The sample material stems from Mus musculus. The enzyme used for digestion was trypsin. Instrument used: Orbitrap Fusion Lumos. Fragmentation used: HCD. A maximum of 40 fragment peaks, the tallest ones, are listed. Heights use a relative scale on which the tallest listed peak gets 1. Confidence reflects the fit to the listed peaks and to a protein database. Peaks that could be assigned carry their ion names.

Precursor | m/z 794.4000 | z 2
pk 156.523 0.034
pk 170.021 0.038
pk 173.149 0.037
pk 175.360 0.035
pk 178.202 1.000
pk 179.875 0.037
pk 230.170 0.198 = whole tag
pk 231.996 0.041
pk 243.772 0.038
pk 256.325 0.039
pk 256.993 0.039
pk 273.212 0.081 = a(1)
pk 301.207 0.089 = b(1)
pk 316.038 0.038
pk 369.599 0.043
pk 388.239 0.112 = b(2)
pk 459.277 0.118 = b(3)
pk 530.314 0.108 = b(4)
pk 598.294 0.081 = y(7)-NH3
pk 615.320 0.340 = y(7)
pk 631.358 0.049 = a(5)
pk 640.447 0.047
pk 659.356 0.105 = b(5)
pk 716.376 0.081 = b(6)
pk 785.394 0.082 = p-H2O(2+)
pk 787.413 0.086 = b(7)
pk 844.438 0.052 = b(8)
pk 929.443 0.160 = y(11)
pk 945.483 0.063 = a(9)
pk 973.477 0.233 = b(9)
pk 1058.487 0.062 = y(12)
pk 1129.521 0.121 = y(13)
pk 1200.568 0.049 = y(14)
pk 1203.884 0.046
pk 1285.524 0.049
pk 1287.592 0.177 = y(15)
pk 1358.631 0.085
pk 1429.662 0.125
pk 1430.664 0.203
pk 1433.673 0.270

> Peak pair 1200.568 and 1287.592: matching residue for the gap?
The observed gap, 87.024, agrees with the residue mass of serine (S), 87.032.

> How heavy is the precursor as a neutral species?
Applying (m/z − 1.00728) × 2 yields 1586.785 Da.

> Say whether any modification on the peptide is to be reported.
Yes, record a TMT 6/10/11-plex tag on the N-terminus.

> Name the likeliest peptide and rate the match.
[+229.1629]-ASAAEGAGEPGASAGR
Reliability: firm

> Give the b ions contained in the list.
b1, b2, b3, b4, b5, b6, b7, b8 and b9.